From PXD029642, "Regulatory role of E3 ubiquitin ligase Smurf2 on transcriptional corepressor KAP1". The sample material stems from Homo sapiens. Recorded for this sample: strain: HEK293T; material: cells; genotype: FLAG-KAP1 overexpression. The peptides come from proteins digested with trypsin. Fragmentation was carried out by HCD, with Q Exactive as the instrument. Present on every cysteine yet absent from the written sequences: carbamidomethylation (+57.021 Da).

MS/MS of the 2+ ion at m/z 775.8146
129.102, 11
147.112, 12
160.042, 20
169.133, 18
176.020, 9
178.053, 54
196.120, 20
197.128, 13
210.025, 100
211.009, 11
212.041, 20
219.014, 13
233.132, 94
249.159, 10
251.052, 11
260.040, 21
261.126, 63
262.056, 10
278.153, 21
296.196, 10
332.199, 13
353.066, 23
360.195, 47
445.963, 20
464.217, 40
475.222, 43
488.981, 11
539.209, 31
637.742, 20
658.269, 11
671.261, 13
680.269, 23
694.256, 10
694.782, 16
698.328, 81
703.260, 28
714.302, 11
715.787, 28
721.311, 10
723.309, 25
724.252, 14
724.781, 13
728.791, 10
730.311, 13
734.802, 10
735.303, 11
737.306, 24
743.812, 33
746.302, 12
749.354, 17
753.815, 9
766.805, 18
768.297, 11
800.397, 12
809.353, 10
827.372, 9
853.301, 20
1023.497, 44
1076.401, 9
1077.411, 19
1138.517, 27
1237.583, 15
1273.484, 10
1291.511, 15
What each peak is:
147.112	y1
278.153	y2
464.217	y4
698.328	y6
827.372	y7
1023.497	y9
261.126	b2
360.195	b3
724.252	b6
853.301	b7
129.102	y1-H2O
809.353	y7-H2O
197.128	b2-CH4SO
296.196	b3-CH4SO
233.132	a2
332.199	a3
743.812	precursor-CH4SO²⁺
766.805	precursor-H2O²⁺
Peptide: M(+15.99)IVDPVEPHGEMK + an iron(III) ion in place of three protons (+52.911 Da) (site open)
Assignment confidence: high, 90%
Protein match: Transcription intermediary factor 1-beta (TRIM28, Q13263)
Protein positions: 378-390
Measured neutral mass: 1549.615 Da